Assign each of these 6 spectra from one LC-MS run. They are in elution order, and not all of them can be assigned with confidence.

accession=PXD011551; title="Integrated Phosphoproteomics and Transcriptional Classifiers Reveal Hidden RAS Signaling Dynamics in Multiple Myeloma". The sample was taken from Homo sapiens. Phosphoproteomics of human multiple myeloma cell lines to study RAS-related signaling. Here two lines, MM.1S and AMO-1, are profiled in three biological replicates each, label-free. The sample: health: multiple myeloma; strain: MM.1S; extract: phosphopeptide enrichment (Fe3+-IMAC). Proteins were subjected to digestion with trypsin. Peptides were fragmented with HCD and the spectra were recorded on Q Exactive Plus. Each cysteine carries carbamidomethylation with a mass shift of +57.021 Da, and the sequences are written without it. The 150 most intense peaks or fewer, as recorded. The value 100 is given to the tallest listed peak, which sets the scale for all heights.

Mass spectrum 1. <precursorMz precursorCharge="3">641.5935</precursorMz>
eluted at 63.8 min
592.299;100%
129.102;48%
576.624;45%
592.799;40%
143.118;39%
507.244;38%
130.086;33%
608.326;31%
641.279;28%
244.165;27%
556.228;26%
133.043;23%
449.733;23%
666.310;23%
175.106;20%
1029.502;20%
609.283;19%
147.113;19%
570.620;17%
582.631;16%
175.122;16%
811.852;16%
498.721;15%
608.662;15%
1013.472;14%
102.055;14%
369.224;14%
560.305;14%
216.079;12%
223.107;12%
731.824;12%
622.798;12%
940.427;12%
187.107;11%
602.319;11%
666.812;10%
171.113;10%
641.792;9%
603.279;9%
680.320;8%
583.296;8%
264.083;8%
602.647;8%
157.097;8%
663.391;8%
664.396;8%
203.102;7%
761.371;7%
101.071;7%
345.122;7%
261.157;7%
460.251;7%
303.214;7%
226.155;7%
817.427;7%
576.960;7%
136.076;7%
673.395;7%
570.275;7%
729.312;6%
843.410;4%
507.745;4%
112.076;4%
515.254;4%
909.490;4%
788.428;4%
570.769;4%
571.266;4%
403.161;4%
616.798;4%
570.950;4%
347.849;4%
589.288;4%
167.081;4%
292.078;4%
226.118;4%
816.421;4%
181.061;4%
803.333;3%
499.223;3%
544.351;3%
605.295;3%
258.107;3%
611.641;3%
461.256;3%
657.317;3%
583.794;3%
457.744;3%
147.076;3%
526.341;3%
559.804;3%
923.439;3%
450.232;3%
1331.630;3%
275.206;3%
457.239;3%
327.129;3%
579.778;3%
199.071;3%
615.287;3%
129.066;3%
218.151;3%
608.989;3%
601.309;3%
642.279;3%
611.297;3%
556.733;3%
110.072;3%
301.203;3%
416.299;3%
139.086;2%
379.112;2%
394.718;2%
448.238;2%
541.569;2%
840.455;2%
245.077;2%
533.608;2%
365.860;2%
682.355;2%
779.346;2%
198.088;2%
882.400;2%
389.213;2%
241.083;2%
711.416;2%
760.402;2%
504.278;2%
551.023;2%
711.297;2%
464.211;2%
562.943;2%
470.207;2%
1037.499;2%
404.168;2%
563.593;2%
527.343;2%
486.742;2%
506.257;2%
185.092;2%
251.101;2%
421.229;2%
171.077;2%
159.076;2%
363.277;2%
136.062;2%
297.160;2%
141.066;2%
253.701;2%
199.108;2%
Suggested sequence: TTCMSSQGS(ph)DDEQIKR 98%
Theoretical neutral mass: 1921.7547 Da
Matched intensity: 18%
Peak identities: 101.07 imm. Q, 102.06 imm. E, 133.04 imm. C(cam), 175.11 a2, 175.12 y1, 185.09 b2-H2O, 203.10 b2, 303.21 y2, 345.12 b3-H2O, 394.72 y6++, 416.30 y3, 486.74 y8-H3PO4++, 515.25 y9-H3PO4++, 544.35 y4, 622.80 y11-H3PO4++, 666.31 y12-H3PO4++, 666.81 y12-H3PO4++ 13C, 673.40 y5, 731.82 y13-H3PO4++, 788.43 y6, 811.85 y14-H3PO4++, 1029.50 y9-H3PO4, 1331.63 y12-H3PO4

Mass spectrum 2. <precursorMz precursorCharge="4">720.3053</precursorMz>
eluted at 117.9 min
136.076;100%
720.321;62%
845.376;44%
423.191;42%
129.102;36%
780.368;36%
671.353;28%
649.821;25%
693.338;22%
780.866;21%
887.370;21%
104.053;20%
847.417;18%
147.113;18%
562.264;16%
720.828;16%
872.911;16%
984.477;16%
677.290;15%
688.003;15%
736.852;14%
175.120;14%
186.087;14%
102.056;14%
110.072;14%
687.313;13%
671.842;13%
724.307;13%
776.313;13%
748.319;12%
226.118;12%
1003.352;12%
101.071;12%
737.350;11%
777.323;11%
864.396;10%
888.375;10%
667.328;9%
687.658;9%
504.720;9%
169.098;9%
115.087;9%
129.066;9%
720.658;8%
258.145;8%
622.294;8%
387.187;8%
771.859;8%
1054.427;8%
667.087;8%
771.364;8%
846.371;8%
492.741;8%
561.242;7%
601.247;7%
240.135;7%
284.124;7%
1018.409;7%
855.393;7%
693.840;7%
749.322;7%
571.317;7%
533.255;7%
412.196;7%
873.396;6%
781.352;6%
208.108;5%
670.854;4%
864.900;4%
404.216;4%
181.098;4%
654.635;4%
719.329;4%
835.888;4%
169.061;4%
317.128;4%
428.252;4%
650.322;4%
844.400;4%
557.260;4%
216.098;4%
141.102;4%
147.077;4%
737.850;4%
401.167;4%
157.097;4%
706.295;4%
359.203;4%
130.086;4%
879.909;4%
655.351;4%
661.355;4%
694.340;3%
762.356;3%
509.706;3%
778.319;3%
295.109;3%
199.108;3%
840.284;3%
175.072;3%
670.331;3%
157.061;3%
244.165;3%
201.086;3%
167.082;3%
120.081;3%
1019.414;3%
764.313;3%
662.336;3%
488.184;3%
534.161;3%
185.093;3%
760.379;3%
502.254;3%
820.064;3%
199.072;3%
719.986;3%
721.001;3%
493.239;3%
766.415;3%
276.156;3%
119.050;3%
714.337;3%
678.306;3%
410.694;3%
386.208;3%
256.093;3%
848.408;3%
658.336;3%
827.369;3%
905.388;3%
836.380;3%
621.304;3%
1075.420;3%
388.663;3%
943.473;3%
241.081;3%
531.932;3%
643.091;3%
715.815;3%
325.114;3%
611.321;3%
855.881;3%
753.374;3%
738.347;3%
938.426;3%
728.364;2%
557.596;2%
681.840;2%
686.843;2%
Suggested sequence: SSPHSTY(ph)YMGQSSSGGSIHSNLEQEK 25%; else SSPHS(ph)TYYMGQSSSGGSIHSNLEQEK 25%; else SS(ph)PHSTYYMGQSSSGGSIHSNLEQEK 15%; else SSPHST(ph)YYMGQSSSGGSIHSNLEQEK 15%; else anything else 20%
The fragments leave the site open.
Peak identities, assuming the first: 101.07 imm. Q, 102.06 imm. E, 104.05 imm. M, 110.07 imm. H, 129.10 y1-H2O, 130.09 y1-NH3, 136.08 imm. Y, 147.08 a2, 147.11 y1, 157.06 b2-H2O, 175.07 b2, 258.15 y2-H2O, 276.16 y2, 317.13 MGQ internal, 386.21 y3-H2O, 387.19 y3-NH3, 404.22 y3, 492.74 y8++, 493.24 y8++ 13C, 533.26 y4, 621.30 y11++, 649.82 y12++, 650.32 y12++ 13C, 693.34 y13++, 693.84 y13++ 13C, 694.34 y13++ 13C2, 736.85 y14++, 737.35 y14++ 13C, 737.85 y14++ 13C2, 738.35 y14++ 13C3, 760.38 y6, 771.36 y15-H2O++, 771.86 y15-NH3++, 780.37 y15++, 780.87 y15++ 13C, 835.89 y16-NH3++, 840.28 b7, 844.40 y16++, 847.42 y7, 864.40 y17-NH3++, 864.90 y17-NH3++ 13C, 872.91 y17++, 938.43 y18++, 984.48 y8, 1003.35 b8

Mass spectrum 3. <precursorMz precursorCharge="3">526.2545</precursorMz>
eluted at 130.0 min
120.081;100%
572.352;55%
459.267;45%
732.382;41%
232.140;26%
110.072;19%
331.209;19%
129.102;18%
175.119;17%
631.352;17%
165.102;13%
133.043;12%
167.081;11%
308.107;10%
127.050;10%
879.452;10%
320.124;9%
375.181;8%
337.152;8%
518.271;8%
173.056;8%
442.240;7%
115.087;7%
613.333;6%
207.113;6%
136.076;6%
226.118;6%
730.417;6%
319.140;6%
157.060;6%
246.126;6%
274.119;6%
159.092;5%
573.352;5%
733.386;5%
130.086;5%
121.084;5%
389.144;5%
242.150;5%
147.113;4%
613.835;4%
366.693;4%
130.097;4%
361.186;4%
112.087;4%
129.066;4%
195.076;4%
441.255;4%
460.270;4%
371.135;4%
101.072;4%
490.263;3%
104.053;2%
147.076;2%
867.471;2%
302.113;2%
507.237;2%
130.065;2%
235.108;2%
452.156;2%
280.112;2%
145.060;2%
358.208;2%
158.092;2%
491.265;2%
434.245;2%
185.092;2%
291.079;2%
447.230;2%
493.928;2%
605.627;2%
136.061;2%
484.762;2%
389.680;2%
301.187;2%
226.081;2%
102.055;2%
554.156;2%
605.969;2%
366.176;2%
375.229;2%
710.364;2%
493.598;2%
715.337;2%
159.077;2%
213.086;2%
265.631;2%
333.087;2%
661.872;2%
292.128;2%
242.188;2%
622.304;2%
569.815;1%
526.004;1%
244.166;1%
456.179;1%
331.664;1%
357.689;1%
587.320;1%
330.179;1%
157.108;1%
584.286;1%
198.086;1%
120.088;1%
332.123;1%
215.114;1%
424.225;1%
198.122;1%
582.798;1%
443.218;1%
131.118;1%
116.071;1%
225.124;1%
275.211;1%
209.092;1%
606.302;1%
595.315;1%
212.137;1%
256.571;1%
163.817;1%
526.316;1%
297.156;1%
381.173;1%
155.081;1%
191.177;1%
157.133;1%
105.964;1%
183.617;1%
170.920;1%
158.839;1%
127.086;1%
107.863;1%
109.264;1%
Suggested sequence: SS(ph)PSGITHVIASNAR 75%; else S(ph)SPSGITHVIASNAR 25%
The fragments leave the site open.
Peak identities, assuming the first: 110.07 imm. H, 112.09 imm. R-NH3, 157.06 b2-H3PO4, 157.11 y1-H2O, 158.09 y1-NH3, 175.12 y1, 215.11 y4-H2O++, 375.18 b8-H3PO4++, 434.25 y8++, 447.23 y4, 484.76 y9++, 493.60 p-H3PO4+++, 493.93 p-H3PO4+++ 13C, 518.27 y5, 569.82 y11++, 613.33 y12++, 613.84 y12++ 13C, 631.35 y6, 661.87 y13++, 730.42 y7, 867.47 y8
Probably co-isolated: GDFCIQVGR (2+), giving 173.06 b2, 232.14 y2, 320.12 b3, 331.21 y3, 459.27 y4, 572.35 y5, 732.38 y6, 879.45 y7

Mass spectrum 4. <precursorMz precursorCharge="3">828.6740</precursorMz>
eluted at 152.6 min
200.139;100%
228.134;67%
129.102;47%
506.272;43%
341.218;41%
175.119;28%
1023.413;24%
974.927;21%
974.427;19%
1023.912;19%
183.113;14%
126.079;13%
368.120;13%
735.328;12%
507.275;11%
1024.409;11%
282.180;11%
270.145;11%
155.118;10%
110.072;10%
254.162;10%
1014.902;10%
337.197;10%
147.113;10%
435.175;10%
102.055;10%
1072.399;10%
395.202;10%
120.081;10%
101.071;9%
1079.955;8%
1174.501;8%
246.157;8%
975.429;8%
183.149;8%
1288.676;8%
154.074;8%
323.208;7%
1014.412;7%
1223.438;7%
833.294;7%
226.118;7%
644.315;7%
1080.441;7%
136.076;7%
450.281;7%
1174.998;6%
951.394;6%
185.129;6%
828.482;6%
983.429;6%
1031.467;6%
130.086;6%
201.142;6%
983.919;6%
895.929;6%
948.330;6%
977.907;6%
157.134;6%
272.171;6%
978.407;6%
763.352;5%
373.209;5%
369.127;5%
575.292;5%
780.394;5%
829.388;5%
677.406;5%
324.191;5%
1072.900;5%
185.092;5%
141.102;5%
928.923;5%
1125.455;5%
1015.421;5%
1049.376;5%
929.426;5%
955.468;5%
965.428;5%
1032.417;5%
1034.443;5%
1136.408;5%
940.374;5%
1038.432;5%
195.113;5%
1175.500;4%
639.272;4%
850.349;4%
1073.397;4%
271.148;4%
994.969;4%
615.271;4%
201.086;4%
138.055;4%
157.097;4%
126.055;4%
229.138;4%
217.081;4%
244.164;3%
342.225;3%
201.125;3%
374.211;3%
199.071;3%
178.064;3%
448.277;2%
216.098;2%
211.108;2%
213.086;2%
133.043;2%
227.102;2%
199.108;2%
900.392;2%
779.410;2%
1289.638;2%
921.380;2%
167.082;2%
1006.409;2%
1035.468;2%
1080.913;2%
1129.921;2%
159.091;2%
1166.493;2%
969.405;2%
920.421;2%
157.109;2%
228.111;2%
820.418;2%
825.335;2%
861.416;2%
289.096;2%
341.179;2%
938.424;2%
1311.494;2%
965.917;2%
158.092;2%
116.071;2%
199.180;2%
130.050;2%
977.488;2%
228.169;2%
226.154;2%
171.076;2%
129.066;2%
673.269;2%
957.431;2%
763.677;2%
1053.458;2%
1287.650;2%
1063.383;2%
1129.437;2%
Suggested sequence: NLLPRT(ph)PTCQSSTDCS(ph)PYAR 90%; else NLLPRTPT(ph)CQSSTDCS(ph)PYAR 5%
The fragments leave the site open.
Theoretical neutral mass: 2483.0012 Da
Matched intensity: 48%
Peak identities, assuming the first: 101.07 imm. Q, 133.04 imm. C(cam), 136.08 imm. Y, 157.11 y1-H2O, 158.09 y1-NH3, 175.12 y1, 199.07 TD-H2O internal, 199.11 PT internal, 200.14 a2, 201.14 a2 13C, 211.11 b2-NH3, 216.10 QS internal, 217.08 TD internal, 228.13 b2, 229.14 b2 13C, 246.16 y2, 254.16 PR internal, 289.10 CQ internal, 323.21 b3-H2O, 324.19 b3-NH3, 341.22 b3, 342.23 b3 13C, 435.18 PRT(ph) internal, 506.27 y4, 507.28 y4 13C, 575.29 y5-H3PO4, 673.27 y5, 677.41 b6-H3PO4, 735.33 y6-H3PO4, 833.29 y6, 850.35 y7-H3PO4, 948.33 y7, 951.39 y8-H3PO4, 955.47 b8-H2O, 1023.41 y17-H3PO4++, 1023.91 y17-H3PO4++ 13C, 1024.41 y17-H3PO4++ 13C2, 1038.43 y9-H3PO4, 1049.38 y8, 1072.40 y17++, 1072.90 y17++ 13C, 1073.40 y17++ 13C2, 1079.96 y18-H3PO4++, 1125.46 y10-H3PO4, 1136.41 y9, 1223.44 y10

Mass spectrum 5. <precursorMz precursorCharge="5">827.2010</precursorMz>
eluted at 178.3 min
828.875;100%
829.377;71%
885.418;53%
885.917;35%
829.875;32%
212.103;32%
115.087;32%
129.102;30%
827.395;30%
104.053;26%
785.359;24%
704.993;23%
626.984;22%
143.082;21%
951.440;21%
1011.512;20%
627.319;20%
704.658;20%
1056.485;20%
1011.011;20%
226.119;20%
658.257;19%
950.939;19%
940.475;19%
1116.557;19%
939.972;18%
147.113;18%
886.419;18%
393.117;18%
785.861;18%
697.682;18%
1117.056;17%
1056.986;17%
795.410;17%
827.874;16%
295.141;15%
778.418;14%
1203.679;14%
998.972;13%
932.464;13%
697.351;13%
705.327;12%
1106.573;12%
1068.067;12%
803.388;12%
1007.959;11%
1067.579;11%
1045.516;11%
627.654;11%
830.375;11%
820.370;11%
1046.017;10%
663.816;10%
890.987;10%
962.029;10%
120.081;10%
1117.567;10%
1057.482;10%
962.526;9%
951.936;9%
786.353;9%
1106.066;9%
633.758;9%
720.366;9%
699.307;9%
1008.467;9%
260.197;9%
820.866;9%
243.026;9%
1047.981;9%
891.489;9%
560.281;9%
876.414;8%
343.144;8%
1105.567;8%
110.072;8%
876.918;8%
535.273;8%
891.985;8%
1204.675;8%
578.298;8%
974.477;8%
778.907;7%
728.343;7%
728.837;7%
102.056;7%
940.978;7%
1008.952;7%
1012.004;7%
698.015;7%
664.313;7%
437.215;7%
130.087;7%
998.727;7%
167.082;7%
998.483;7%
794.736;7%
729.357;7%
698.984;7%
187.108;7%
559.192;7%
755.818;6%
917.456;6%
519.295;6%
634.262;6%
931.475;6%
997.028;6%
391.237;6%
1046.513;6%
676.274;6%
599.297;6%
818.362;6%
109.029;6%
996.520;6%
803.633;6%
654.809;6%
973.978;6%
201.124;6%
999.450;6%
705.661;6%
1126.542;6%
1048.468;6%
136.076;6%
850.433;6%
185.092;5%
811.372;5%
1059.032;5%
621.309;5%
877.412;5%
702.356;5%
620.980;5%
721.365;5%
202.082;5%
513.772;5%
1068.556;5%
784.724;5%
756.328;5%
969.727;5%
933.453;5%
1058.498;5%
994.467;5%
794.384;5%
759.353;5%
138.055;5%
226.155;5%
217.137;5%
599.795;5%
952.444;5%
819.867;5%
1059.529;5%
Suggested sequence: AAPQS(ph)PSVPKKPGPPVLSSDPNMLSNEEAGHHFEQMLK 70%; else AAPQSPS(ph)VPKKPGPPVLSSDPNMLSNEEAGHHFEQMLK 15%; else AAPQSPSVPKKPGPPVLS(ph)SDPNMLSNEEAGHHFEQMLK 10%
The fragments leave the site open.
Peak identities, assuming the first: 102.06 imm. E, 104.05 imm. M, 110.07 imm. H, 115.09 a2, 120.08 imm. F, 129.10 y1-H2O, 130.09 y1-NH3, 143.08 b2, 147.11 y1, 167.08 PS-H2O internal, 185.09 PS internal, 187.11 SV internal, 201.12 LS internal, 202.08 SN internal, 212.10 PN internal, 226.12 PQ internal, 226.16 PK internal, 260.20 y2, 343.14 PNM internal, 391.24 y3, 393.12 PQS(ph) internal, 437.22 b5-H3PO4, 519.30 y4, 535.27 y8++, 599.30 y10++, 599.80 y10++ 13C, 663.82 y11++, 664.31 y11++ 13C, 676.27 PQS(ph)PSV internal, 704.66 y18+++, 704.99 y18+++ 13C, 705.33 y18+++ 13C2, 705.66 y18+++ 13C3, 720.37 b8-H3PO4, 721.37 b8-H3PO4 13C, 728.34 y12++, 785.36 y13++, 785.86 y13++ 13C, 795.41 y6, 819.87 y14-H2O++, 820.37 y14-NH3++, 820.87 y14-NH3++ 13C, 828.88 y14++, 829.38 y14++ 13C, 829.88 y14++ 13C2, 830.38 y14++ 13C3, 876.41 y15-H2O++, 876.92 y15-H2O++ 13C, 877.41 y15-H2O++ 13C2, 885.42 y15++, 885.92 y15++ 13C, 886.42 y15++ 13C2, 932.46 y7, 950.94 y16++, 951.44 y16++ 13C, 951.94 y16++ 13C2, 952.44 y16++ 13C3, 962.03 b20-H3PO4++, 962.53 b20-H3PO4++ 13C, 999.45 y17-NH3++, 1007.96 y17++, 1008.47 y17++ 13C, 1011.01 b20++, 1011.51 b20++ 13C, 1047.98 y18-NH3++, 1056.49 y18++, 1056.99 y18++ 13C, 1057.48 y18++ 13C2, 1067.58 b22-H3PO4++, 1116.56 b22++, 1117.06 b22++ 13C, 1117.57 b22++ 13C2, 1126.54 y9

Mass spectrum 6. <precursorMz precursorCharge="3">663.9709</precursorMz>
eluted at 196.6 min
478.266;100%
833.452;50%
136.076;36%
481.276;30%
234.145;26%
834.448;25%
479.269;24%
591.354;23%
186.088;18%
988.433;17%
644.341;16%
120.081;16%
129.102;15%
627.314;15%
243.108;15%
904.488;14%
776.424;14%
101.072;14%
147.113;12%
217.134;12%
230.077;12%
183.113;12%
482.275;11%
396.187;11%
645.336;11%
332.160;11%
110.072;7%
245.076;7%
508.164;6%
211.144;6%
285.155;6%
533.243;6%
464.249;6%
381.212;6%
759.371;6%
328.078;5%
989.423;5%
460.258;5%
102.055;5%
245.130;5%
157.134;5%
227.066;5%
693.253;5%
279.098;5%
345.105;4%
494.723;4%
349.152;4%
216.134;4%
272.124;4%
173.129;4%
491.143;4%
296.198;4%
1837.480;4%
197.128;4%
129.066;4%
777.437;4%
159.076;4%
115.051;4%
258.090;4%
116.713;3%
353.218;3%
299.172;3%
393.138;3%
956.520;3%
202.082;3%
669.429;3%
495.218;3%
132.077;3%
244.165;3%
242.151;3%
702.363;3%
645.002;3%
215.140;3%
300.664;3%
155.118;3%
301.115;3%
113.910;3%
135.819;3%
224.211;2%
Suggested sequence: LS(ph)LGQYDNDAGGQLPFSK 99%
Theoretical neutral mass: 1988.8881 Da
Matched intensity: 78%
Peak identities: 101.07 imm. Q, 115.05 GG internal, 120.08 imm. F, 129.07 AG internal, 129.10 y1-H2O, 136.08 imm. Y, 147.11 y1, 183.11 b2-H3PO4, 186.09 GQ internal, 202.08 DN-CO internal, 211.14 LP internal, 216.13 y2-H2O, 217.13 PF-CO internal, 230.08 DN internal, 234.15 y2, 242.15 QL internal, 243.11 GGQ internal, 245.13 PF internal, 279.10 YD internal, 296.20 b3-H3PO4, 299.17 LGQ internal, 301.12 NDA internal, 332.16 PFS internal, 345.11 DND internal, 349.15 GQY internal, 353.22 b4-H3PO4, 381.21 y3, 393.14 YDN internal, 460.26 y4-H2O, 478.27 y4, 479.27 y4 13C, 481.28 b5-H3PO4, 482.28 b5-H3PO4 13C, 508.16 YDND internal, 591.35 y5, 644.34 b6-H3PO4, 759.37 b7-H3PO4, 776.42 y7, 833.45 y8, 834.45 y8 13C, 904.49 y9, 988.43 b9-H3PO4